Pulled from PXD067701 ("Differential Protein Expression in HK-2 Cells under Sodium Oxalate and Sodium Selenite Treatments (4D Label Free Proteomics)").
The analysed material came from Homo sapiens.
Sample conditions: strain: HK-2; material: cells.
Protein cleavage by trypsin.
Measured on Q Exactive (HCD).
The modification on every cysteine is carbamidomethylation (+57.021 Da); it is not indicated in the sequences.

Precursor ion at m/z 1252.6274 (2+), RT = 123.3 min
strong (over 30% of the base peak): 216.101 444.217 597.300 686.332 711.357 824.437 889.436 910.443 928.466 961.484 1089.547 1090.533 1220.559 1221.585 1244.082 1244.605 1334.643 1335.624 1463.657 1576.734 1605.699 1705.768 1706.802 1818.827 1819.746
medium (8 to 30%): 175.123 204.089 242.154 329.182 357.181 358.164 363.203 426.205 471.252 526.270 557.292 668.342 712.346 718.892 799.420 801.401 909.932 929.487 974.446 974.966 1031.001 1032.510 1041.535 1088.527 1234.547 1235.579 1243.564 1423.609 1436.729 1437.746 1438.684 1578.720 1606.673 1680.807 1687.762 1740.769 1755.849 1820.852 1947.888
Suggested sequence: SQLDLELEIENMGAHLNAYTSR (confidence 99%)
Mods: none; Theoretical neutral mass: 2503.2013 Da; Error: +15.5 ppm; Backbone bonds with an ion: 16 of 21; Residues whose order the peaks leave open: S1-Q2, N11-M12, L16-N17, T20-R22
What each peak is: y10 1089.55, y13 1463.66, y14 1576.73, y15 1705.77, y12 1334.64, y8 961.48, b6 686.33, y7 824.44, b2 216.10, b4 444.22, p-NH3++ 1244.08, b8 928.47, y5 597.30, b8-H2O 910.44, y17 1947.89, y4 526.27, y3 363.20, y9 1032.51, y18++ 1031.00, b15 1680.81, b7 799.42, y19++ 1088.53, b9 1041.54, y17++ 974.45, b4-H2O 426.21, y15-H2O 1687.76, b5 557.29, b3 329.18, y16++ 909.93